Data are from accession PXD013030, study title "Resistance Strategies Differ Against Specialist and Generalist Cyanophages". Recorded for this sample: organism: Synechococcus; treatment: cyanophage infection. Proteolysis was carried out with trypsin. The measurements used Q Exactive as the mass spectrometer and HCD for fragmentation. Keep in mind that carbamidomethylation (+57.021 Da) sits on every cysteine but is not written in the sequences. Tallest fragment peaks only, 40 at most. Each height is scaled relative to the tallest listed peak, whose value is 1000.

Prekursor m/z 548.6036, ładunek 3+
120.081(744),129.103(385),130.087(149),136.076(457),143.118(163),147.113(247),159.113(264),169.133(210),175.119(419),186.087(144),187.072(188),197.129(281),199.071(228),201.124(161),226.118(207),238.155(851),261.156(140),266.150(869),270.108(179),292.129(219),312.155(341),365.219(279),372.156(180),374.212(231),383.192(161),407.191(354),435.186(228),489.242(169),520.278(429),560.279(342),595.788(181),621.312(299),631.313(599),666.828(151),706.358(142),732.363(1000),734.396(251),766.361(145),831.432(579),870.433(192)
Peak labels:
175.119	y1
621.312	y5
734.396	y6
595.788	y10++
631.313	y11++
666.828	y12++
197.129	b2
312.155	b3
383.192	b4
169.133	a2
120.081	immonium F
First choice: (+26)-LGDAAFDGHLNFNAR (prob. 85%) / something unlisted (prob. 15%)
Modified residues: an acetaldehyde adduct on the N-terminus
Intensity explained: 28%
Backbone bonds with an ion: 7 of 14
Order not fixed by the main ion series: L1-G2, F6-H9, N11-A14